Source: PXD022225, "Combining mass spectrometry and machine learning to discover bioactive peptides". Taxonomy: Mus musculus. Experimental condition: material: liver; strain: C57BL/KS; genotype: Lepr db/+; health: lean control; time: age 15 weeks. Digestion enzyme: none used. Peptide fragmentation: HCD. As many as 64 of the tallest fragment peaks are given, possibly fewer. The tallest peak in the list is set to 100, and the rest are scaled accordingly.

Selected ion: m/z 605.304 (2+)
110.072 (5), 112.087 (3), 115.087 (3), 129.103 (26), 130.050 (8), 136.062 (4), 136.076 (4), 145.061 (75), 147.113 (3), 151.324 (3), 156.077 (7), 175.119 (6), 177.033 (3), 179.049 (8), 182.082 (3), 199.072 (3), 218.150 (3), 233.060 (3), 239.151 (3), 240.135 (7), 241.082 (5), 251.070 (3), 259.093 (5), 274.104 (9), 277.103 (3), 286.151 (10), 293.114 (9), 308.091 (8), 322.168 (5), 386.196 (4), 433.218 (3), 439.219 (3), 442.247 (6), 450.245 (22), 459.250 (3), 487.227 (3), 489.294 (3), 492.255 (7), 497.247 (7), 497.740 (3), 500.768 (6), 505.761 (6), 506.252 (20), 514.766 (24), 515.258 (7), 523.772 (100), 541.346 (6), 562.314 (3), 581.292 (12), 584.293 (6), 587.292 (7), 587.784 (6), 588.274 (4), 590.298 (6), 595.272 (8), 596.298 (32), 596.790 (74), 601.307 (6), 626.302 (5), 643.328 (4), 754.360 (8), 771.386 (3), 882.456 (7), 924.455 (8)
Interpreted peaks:
  182.082 y1 +Y
  439.219 y3 +KE
  924.455 y7
  130.050 b1 +(ac)-S
  286.151 b2 +R
  487.227 b4 +SN
  643.328 b5 +R
  322.168 b5 2+
  771.386 b6 +Q
  386.196 b6 2+
  450.245 b7 2+ +K
  514.766 b8 2+ +E
  293.114 y2-H2O
  626.302 b5-NH3
  754.360 b6-NH3
  882.456 b7-NH3
  505.761 b8-H2O 2+
  506.252 b8-NH3 2+
  596.298 parent-H2O 2+
  596.790 parent-NH3 2+
  112.087 immonium R-NH3
  136.076 immonium Y
ID: (ac)-SRSNRQKEY (very strong, 99%)
Mods: acetylation on the N-terminus; Formula: C49H80N18O18; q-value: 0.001; From protein: Hepatoma-derived growth factor (Hdgf, P51859); Protein positions: 2-10; Measured neutral mass: 1208.593 Da; Order taken from the database: S3-N4